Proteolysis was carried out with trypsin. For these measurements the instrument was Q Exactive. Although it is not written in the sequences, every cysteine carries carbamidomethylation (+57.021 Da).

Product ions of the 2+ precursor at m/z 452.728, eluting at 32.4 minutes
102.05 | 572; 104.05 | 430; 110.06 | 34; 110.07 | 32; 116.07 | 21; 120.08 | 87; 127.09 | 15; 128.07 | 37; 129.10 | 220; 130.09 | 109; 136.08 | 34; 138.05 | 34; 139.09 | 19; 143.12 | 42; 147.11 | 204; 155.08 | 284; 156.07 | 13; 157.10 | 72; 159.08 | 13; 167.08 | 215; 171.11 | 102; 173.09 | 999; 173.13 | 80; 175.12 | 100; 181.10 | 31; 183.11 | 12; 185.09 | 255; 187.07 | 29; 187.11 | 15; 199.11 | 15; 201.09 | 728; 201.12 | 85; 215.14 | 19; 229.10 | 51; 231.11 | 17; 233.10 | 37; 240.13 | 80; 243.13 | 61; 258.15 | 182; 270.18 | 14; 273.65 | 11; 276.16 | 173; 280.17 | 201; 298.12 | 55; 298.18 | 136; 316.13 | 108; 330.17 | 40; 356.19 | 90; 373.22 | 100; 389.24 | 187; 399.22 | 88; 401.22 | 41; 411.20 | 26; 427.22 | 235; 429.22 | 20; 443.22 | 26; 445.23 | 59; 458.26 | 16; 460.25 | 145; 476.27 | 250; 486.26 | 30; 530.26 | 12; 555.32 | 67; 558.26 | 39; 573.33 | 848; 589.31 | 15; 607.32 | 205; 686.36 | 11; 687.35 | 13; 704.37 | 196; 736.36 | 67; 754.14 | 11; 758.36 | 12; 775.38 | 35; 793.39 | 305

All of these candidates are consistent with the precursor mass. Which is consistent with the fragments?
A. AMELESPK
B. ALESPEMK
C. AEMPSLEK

C, namely AEMPSLEK. Matched b and y ion counts: 2 for A, 1 for B and 7 for C.

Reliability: secure
Assigned peaks: 147.11 -> y1 | 276.16 -> y2 | 389.24 -> y3 | 476.27 -> y4 | 573.33 -> y5 | 704.37 -> y6 | 201.09 -> b2 | 129.10 -> y1-H2O | 130.09 -> y1-NH3 | 258.15 -> y2-H2O | 458.26 -> y4-H2O | 555.32 -> y5-H2O | 686.36 -> y6-H2O | 173.09 -> a2 | 157.10 -> int(PS-CO) | 167.08 -> int(PS-H2O) | 173.13 -> int(SL-CO) | 183.11 -> int(SL-H2O) | 185.09 -> int(PS) | 201.12 -> int(SL) | 215.14 -> int(LE-CO) | 229.10 -> int(MP) | 243.13 -> int(LE) | 280.17 -> int(PSL-H2O) | 298.12 -> int(MPS-H2O) | 298.18 -> int(PSL) | 316.13 -> int(MPS) | 330.17 -> int(SLE) | 427.22 -> int(PSLE) | 429.22 -> int(MPSL) | 104.05 -> immonium M